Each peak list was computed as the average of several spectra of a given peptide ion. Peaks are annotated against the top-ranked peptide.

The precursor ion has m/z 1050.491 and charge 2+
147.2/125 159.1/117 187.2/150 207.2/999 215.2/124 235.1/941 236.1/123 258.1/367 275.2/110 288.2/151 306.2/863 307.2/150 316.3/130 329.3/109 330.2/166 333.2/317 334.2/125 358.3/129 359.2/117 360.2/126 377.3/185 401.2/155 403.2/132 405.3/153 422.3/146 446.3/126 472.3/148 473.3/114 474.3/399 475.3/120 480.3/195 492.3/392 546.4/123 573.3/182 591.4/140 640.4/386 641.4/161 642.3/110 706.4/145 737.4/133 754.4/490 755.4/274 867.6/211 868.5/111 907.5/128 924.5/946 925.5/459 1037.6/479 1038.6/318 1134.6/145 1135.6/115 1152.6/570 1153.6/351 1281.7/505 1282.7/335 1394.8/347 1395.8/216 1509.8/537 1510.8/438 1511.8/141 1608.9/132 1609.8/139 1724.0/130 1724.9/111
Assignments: y1 +K (147.2), y2 +W (333.2), y3 +F (480.3), y4 +C[+57.0215] (640.4), y5 +N (754.4), y6 +L (867.6), y7 +G (924.5), y8 +L (1037.6), y9 +D (1152.6), y10 +E (1281.7), y11 +L (1394.8), y12 +D (1509.8), y13 +V (1608.9), y14 +D (1724.0), b2 +SF (235.1), b3 +A (306.2), b4 +A (377.3), b5 +D (492.3), b6 +V (591.4), b7 +D (706.4), y2-NH3 (316.3), y5-NH3 (737.4), y7-NH3 (907.5), y9-H2O (1134.6), b3-H2O (288.2), b4-NH3 (360.2), b5-H2O (474.3), b6-H2O (573.3), a2 (207.2), imm W (159.1), b5-H2O isotope (475.3), y4 isotope (641.4), y5 isotope (755.4), y6 isotope (868.5), y7 isotope (925.5), y8 isotope (1038.6), y9 isotope (1153.6), y10 isotope (1282.7), y11 isotope (1395.8), y12 isotope (1510.8), y13 isotope (1609.8), y14 isotope (1724.9)
Rank 1: SFAADVDLEDLGLNC[+57.0215]FWK
P(correct): 99%
Also possible: none
Modifications: carbamidomethylation on C15
Calculated mass: 2098.9670 Da
Intensity explained: 81%
Protein: Indole-3-acetaldehyde oxidase (AO2, O23888)
Position in protein: 178-195
Species: Zea mays
Residues whose order the peaks leave open: S1-F2

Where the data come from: This one is from Zea mays. Peptide fragmentation: HCD. Fragments were measured at unit resolution, so match them within 0.5 m/z.